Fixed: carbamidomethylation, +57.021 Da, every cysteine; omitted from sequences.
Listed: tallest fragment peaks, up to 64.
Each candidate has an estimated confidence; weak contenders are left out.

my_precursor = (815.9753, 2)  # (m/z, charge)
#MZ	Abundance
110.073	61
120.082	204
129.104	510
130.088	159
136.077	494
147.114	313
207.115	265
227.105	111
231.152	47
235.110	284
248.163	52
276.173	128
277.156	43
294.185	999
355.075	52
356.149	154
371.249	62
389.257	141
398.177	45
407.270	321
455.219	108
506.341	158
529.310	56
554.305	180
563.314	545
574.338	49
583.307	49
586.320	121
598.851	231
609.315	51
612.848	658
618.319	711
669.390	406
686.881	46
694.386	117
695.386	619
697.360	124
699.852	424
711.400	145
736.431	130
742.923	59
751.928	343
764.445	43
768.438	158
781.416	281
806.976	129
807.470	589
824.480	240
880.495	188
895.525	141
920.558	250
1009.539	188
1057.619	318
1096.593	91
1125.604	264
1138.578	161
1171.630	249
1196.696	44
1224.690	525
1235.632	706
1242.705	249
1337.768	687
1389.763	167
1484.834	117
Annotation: y1 = 147.114, y2 = 294.185, y3 = 407.270, y4 = 506.341, y6 = 736.431, y7 = 807.470, y8 = 920.558, y9 = 1057.619, y9++ = 529.310, y11 = 1242.705, y12 = 1389.763, y12++ = 695.386, y13++ = 751.928, b3 = 389.257, b5 = 574.338, b6 = 711.400, b7 = 824.480, b8 = 895.525, b10 = 1125.604, b10++ = 563.314, b11 = 1224.690, b11++ = 612.848, b12 = 1337.768, b12++ = 669.390, b13 = 1484.834, b13++ = 742.923, y1-H2O = 129.104, y1-NH3 = 130.088, y2-H2O = 276.173, y2-NH3 = 277.156, y12-NH3++ = 686.881, b3-H2O = 371.249, b10-H2O++ = 554.305, a11 = 1196.696, prec-H2O++ = 806.976, H immonium = 110.073, F immonium = 120.082
Likeliest peptide: KLFGQHLATEVIFK
Match confidence: almost certain, 99%
Mods: none; Elemental formula: C78H123N19O19; Protein match: Torsin-1B (TOR1B, O14657); Location: 75-88; Organism: Homo sapiens

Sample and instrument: Sample organism: Homo sapiens. Fragmentation technique: HCD.